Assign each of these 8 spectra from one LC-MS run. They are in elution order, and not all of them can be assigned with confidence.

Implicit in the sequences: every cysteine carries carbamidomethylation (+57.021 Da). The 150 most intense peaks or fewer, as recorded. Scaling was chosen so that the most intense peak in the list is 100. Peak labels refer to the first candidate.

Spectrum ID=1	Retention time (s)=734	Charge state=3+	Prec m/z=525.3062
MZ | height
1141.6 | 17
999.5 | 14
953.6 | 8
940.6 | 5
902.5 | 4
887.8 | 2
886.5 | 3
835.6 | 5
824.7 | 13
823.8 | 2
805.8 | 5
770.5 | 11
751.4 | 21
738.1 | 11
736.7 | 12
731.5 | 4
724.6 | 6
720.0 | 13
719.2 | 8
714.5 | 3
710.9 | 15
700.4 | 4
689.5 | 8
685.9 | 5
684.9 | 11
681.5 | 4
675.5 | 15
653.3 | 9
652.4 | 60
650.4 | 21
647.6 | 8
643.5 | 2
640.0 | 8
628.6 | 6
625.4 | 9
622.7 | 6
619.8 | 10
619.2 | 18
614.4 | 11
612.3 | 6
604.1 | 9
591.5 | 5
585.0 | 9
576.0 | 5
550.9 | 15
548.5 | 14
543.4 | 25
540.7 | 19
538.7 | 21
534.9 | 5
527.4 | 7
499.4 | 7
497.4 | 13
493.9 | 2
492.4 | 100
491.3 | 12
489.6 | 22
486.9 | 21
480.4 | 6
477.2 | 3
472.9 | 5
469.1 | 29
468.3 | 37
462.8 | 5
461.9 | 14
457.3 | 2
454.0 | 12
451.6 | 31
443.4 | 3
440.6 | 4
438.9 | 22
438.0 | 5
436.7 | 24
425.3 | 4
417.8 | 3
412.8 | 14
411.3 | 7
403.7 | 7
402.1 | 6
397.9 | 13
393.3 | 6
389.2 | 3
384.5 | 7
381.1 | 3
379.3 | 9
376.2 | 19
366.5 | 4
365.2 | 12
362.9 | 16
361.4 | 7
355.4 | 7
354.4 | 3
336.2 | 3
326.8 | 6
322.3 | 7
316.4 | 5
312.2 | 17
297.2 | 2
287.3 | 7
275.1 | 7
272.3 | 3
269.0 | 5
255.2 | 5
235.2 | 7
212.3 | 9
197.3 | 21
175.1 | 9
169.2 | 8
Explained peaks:
- y(1) +R, 175.1
- y(3) +GE, 361.4
- y(4) +Q, 489.6
- y(5) +Y, 652.4
- y(6) +V, 751.4
- y(10)++, 576.0
- y(11)++ +K, 640.0
- y(12)++ +V, 689.5
- y(13)++ +P, 738.1
- y(13)+++, 492.4
- b(2) +VP, 197.3
- b(7), 724.6
- b(8) +V, 823.8
- b(8)++, 412.8
- b(10)++ +VY, 543.4
- a(2), 169.2
- b(7)++ or b(10)+++, 362.9
- y(5) isotope, 653.3
Likeliest peptide: VPVKKATVVYQGER (0.99)
PTMs: none
Backbone bonds with an ion: 10 of 13

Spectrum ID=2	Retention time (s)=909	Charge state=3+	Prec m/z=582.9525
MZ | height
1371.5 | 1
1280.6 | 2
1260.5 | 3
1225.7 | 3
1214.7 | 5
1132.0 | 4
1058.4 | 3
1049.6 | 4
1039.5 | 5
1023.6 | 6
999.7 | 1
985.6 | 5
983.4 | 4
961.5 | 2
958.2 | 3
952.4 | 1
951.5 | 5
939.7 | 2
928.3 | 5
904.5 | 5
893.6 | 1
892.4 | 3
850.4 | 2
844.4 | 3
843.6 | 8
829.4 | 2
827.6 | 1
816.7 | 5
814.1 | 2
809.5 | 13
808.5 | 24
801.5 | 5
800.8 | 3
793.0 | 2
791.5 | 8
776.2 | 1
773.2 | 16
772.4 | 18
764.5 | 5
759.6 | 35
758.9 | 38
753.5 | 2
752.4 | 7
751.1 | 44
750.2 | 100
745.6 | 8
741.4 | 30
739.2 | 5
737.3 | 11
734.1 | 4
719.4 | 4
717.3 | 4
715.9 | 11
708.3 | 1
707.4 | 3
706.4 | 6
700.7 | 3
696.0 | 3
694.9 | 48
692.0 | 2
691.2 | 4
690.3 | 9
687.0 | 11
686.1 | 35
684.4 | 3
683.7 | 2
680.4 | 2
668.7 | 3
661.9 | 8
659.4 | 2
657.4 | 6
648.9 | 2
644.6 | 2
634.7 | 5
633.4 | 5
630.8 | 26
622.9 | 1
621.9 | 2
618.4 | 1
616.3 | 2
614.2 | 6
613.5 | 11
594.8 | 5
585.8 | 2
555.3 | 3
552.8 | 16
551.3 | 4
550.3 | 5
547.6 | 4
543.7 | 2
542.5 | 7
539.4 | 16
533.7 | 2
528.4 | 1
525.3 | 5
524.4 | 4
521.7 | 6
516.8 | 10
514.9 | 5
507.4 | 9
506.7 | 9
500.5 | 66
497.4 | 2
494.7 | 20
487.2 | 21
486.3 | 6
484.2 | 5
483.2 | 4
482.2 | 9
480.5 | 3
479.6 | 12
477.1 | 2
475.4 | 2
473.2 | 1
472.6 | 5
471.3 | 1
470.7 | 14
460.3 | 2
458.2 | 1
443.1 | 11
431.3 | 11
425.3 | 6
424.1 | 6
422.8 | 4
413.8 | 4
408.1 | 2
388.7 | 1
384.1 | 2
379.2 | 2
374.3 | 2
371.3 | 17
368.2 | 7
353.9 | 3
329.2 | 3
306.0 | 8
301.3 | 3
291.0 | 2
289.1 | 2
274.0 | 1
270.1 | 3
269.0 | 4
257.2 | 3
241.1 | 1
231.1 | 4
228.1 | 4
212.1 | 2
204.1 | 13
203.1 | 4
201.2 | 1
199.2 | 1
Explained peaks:
- y(2) +GK, 204.1
- y(4) +NL, 431.3
- y(6) +FQ, 706.4
- y(8)++ +KH, 486.3
- y(10) +EC, 1260.5
- y(10)++, 630.8
- y(11)++ +Q, 694.9
- y(12)++ +Q, 758.9
- y(13)++ +V, 808.5
- y(13)+++, 539.4
- b(2) +MV, 231.1
- b(4) +QQ, 487.2
- b(7) +ECK, 904.5
- b(9)++ +HF, 594.8
- b(11)++ +QN, 715.9
- b(12)++ +L, 772.4
- y(11)-H2O++, 686.1
- a(2), 203.1
- y(6) isotope, 707.4
Likeliest peptide: MVQQECKHFQNLGK (0.99)
PTMs: only the fixed ones
Backbone bonds with an ion: 11 of 13

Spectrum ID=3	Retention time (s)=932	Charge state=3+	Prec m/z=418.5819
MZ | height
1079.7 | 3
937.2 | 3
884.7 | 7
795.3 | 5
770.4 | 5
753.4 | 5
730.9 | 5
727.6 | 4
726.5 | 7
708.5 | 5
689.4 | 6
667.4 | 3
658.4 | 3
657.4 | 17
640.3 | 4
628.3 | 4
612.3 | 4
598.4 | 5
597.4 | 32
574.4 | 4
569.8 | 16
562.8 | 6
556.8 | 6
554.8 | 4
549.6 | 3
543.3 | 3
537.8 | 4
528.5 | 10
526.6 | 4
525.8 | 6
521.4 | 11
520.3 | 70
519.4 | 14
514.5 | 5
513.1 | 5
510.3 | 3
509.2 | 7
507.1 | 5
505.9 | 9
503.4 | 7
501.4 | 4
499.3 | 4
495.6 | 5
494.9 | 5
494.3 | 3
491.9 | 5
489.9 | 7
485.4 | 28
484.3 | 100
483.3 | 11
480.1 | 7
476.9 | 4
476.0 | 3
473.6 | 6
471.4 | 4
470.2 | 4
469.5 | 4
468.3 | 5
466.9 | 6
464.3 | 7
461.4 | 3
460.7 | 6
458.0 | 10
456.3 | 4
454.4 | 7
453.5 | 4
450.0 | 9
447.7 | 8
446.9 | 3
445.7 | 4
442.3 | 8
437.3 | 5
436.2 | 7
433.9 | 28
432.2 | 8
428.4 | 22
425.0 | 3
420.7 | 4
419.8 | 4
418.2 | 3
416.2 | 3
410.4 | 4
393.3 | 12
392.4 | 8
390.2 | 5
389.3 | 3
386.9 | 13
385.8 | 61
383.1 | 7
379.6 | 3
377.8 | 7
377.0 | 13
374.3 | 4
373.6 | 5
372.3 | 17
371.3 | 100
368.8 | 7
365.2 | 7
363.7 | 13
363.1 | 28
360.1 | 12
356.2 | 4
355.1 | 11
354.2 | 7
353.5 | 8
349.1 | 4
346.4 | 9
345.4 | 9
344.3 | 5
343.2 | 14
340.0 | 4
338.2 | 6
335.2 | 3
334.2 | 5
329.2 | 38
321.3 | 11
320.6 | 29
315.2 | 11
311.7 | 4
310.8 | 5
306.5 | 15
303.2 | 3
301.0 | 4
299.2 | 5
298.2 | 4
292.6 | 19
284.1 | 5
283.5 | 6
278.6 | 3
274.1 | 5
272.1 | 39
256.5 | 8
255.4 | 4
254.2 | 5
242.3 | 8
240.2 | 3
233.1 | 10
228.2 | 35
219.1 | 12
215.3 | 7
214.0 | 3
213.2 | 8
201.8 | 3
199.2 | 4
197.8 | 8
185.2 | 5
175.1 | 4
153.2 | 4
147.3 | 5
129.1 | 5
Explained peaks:
- y(1) +R, 175.1
- y(7), 657.4
- y(7)++, 329.2
- y(8)++ +L, 385.8
- b(4), 484.3
- b(5) +L, 597.4
- b(11), 1079.7
- a(3), 343.2
- b(7)++ or b(3), 371.3
- b(4) isotope, 485.4
- b(5) isotope, 598.4
- y(7) isotope, 658.4
Likeliest peptide: QKNLLGSGPALR (0.55) or RPTNKEPKGVK (0.10)

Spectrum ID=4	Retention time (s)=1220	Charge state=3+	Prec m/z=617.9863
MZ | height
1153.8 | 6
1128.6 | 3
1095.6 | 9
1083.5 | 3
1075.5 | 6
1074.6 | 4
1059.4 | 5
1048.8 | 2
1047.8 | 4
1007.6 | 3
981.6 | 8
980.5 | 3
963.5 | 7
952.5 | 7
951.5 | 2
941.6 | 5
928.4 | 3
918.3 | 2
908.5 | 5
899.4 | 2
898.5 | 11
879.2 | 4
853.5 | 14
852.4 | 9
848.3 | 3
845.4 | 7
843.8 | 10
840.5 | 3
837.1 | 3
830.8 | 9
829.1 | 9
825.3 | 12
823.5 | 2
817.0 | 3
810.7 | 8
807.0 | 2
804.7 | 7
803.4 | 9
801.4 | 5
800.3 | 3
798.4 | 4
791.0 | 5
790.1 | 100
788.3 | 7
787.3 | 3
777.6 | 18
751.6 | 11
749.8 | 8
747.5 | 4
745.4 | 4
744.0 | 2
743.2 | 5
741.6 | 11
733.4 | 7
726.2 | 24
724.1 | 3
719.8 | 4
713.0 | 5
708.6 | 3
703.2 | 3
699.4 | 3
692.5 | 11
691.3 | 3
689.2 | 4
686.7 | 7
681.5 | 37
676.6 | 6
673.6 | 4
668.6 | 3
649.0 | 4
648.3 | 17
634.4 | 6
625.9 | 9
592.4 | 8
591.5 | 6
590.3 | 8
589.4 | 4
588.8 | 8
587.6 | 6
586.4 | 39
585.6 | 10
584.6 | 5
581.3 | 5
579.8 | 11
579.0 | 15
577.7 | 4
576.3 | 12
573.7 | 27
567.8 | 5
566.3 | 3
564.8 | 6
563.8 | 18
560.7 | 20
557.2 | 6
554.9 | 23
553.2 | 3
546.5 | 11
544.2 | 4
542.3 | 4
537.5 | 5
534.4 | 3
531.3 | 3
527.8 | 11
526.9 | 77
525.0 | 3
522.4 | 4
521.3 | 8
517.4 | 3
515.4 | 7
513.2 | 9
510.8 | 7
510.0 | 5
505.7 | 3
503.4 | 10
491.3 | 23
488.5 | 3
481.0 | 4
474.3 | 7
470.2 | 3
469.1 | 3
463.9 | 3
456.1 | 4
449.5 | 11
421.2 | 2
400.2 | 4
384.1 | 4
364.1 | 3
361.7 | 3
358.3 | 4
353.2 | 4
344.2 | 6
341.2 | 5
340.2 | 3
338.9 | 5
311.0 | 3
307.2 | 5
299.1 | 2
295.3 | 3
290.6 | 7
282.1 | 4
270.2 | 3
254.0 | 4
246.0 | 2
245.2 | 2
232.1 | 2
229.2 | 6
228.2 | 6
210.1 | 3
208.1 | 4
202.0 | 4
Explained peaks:
- y(7), 681.5
- y(10) +KGD, 981.6
- y(13)++ +KGE, 648.3
- y(15)++ +GE, 741.6
- y(16)++ +P, 790.1
- y(16)+++, 526.9
- y(17)+++ +T, 560.7
- y(18)+++ +G, 579.8
- b(6), 557.2
- b(12)++, 586.4
- b(13)-H2O++, 625.9
- y(10)++ or b(10)-H2O++, 491.3
- y(9) or b(18)++, 853.5
Likeliest peptide: DGTPGEKGEKGDPGLIGPK (0.99)
PTMs: none
Backbone bonds with an ion: 7 of 18

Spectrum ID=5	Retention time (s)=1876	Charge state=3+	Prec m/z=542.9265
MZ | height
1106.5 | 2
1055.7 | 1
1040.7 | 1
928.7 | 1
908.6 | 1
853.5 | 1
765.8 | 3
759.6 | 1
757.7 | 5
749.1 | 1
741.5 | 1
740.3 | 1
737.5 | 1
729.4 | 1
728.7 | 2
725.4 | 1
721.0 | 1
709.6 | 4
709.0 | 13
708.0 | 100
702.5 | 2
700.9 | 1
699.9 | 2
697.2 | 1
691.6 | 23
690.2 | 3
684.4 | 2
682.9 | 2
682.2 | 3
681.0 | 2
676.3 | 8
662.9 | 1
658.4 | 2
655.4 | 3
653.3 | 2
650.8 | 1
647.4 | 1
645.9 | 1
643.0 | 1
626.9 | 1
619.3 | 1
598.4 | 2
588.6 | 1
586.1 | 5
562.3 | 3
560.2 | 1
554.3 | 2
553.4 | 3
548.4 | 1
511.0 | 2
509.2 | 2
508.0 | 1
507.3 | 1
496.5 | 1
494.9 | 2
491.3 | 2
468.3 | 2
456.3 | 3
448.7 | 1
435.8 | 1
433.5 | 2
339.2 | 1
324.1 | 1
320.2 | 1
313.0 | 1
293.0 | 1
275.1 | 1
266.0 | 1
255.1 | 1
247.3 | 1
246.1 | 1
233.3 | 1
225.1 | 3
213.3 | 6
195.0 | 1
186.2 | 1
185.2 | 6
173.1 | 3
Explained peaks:
- y(10)++, 586.1
- y(12)++ +DE, 708.0
- b(2) +LV, 213.3
- b(12)++, 691.6
- b(12)-H2O++, 682.2
- a(2), 185.2
Likeliest peptide: LVDEDM[Oxidation]NSFKADVK (0.98)
PTMs: oxidation on M6
Backbone bonds with an ion: 3 of 13

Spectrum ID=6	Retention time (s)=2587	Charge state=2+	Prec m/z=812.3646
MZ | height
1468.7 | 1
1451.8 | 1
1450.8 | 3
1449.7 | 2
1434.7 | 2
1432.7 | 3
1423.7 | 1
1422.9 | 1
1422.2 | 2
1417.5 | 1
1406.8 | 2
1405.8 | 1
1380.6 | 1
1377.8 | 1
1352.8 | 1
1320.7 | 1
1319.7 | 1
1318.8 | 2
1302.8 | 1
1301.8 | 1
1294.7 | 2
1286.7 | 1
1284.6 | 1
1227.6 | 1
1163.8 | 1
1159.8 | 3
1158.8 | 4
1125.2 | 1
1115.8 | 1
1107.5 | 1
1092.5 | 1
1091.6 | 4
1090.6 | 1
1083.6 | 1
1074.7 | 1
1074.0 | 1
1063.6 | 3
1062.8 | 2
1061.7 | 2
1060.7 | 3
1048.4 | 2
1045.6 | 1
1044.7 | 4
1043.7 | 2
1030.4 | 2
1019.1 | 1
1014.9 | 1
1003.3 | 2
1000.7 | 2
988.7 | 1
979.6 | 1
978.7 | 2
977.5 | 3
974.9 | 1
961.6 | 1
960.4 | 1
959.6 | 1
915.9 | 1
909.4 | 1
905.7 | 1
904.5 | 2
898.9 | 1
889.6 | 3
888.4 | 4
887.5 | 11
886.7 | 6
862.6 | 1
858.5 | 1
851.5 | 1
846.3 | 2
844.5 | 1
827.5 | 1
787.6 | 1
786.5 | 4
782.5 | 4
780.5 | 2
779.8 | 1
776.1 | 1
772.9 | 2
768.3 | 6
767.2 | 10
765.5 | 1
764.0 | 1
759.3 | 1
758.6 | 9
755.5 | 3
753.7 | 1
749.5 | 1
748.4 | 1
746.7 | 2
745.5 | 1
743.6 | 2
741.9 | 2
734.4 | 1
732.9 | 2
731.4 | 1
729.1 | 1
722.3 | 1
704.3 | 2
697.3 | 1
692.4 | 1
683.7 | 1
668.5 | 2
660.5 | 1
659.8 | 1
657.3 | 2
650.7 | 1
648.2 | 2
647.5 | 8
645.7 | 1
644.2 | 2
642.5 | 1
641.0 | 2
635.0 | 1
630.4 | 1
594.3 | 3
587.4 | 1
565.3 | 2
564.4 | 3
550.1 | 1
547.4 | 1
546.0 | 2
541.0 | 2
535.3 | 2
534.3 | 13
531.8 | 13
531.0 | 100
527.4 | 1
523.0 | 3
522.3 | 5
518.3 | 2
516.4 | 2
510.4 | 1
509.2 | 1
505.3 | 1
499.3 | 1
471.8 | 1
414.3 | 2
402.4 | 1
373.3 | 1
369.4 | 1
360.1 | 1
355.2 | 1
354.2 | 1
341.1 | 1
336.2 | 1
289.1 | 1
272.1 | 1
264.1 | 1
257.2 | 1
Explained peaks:
- y(4), 534.3
- y(5) +L, 647.5
- y(9), 1060.7
- y(9)++, 531.0
- b(4), 564.4
- b(8), 977.5
- b(11) +LPM, 1318.8
- b(12) +M, 1449.7
- y(4)-H2O, 516.4
- y(6)-NH3, 786.5
- y(7)-NH3, 887.5
- b(12)-NH3, 1432.7
- y(4) isotope, 535.3
- y(6)-NH3 isotope, 787.6
- y(7)-NH3 isotope, 888.4
- b(8) isotope, 978.7
- y(9) isotope, 1061.7
- b(11) isotope, 1319.7
Likeliest peptide: CCQDGVTRLPMMR (0.99)
PTMs: only the fixed ones
Backbone bonds with an ion: 5 of 12

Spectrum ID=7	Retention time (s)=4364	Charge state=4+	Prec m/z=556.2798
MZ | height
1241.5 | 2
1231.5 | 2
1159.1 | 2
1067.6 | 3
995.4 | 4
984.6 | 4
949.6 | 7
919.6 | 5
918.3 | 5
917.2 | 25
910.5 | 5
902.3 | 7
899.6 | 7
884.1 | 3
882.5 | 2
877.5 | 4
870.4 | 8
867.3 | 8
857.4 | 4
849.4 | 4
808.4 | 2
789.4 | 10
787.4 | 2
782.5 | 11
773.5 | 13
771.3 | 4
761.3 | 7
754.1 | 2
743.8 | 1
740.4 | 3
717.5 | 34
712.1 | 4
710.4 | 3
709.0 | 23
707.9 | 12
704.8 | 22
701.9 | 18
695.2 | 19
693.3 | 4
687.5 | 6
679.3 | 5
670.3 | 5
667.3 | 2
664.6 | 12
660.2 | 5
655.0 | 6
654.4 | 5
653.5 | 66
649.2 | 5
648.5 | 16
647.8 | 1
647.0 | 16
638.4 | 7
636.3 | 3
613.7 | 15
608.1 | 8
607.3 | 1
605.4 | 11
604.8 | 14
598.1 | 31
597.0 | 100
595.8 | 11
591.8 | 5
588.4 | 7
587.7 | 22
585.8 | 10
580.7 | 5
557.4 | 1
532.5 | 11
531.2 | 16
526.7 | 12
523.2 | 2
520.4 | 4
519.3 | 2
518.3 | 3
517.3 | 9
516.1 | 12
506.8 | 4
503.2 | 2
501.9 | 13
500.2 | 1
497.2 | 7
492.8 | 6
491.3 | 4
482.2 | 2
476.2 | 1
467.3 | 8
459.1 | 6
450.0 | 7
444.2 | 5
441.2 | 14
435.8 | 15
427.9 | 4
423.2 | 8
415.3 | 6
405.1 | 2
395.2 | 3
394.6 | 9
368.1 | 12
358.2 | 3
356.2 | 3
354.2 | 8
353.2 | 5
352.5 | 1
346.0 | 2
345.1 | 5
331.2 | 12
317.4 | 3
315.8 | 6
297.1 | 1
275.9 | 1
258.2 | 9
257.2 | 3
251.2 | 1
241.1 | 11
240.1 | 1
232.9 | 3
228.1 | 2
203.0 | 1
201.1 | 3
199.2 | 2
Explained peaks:
- y(9)++, 532.5
- y(10)++ +E, 597.0
- y(11)++ +I, 653.5
- y(16)+++, 664.6
- y(17)+++ +E, 707.9
- b(3) +TEH, 368.1
- b(4) +Y, 531.2
- b(5) +E, 660.2
- b(6) +E, 789.4
- b(7) +Q, 917.2
- y(2)-H2O, 258.2
- b(6)-H2O, 771.3
- y(6) or y(12)++, 717.5
- b(7) isotope, 918.3
Likeliest peptide: TEHYEEQIEAFKSIIQEK (0.99)
PTMs: none
Backbone bonds with an ion: 9 of 17

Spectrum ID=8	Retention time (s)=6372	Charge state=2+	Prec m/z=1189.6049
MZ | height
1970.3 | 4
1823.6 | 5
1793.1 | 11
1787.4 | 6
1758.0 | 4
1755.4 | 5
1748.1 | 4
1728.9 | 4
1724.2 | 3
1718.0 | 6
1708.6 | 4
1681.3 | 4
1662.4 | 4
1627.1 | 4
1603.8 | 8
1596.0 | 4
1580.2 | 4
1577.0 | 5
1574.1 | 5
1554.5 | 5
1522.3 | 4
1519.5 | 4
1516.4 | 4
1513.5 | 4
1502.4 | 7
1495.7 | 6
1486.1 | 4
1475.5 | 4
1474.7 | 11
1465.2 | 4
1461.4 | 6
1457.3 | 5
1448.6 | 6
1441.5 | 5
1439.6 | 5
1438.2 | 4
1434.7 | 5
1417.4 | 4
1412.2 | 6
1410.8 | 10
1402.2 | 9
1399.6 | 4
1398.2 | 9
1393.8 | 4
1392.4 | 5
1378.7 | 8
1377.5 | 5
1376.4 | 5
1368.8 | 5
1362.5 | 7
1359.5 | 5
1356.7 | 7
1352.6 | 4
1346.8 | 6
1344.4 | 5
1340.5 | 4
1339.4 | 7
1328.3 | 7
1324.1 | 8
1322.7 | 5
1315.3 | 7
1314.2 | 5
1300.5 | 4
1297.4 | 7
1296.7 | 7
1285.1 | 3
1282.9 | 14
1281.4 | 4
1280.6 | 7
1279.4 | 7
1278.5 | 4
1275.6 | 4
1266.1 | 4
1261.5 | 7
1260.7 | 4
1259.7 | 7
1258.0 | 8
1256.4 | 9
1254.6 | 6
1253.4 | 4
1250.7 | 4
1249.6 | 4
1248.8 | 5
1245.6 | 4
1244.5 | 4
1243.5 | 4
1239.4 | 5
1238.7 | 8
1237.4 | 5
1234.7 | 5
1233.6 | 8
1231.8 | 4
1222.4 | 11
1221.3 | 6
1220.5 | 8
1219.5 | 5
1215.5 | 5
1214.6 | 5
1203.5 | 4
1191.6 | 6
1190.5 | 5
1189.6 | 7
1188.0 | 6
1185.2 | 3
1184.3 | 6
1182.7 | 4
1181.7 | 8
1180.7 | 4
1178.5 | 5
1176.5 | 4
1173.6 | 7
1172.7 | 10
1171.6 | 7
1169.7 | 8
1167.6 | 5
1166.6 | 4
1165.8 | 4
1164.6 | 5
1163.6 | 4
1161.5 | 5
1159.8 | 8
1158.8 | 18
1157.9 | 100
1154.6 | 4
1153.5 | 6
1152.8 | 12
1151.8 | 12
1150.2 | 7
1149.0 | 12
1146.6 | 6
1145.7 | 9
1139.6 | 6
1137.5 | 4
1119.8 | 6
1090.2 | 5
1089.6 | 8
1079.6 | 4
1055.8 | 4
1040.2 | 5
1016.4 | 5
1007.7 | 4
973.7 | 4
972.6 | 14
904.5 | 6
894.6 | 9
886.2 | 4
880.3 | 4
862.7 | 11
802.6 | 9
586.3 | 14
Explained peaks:
- y(5), 586.3
- y(9), 972.6
- y(11) +NM[Oxidation], 1233.6
- y(12) +L, 1346.8
- y(13) +K, 1474.7
- y(16)++ +ALE, 894.6
- y(19)++ +FQD, 1089.6
- b(8), 904.5
- b(10) +KL, 1145.7
- b(11) +N, 1259.7
- b(16), 1793.1
- y(7) or y(14)++, 802.6
- y(9) isotope, 973.7
- b(10) isotope, 1146.6
- y(11) isotope, 1234.7
- b(11) isotope, 1260.7
Likeliest peptide: AEFQDALEKLNM[Oxidation]GITDLQGLR (0.90)
PTMs: oxidation on M12
Backbone bonds with an ion: 8 of 20

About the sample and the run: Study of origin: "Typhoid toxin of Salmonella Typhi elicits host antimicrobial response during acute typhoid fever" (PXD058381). The sample was sourced from Homo sapiens. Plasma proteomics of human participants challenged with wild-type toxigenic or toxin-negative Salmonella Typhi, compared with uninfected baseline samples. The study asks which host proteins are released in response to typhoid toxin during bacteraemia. Sample details: material: blood plasma, immunodepleted of 14 abundant proteins. Peptides were produced with trypsin as the protease. Note that the data were acquired on LTQ Orbitrap Elite with CID fragmentation. Fragments were measured at unit resolution, so match them within 0.5 m/z.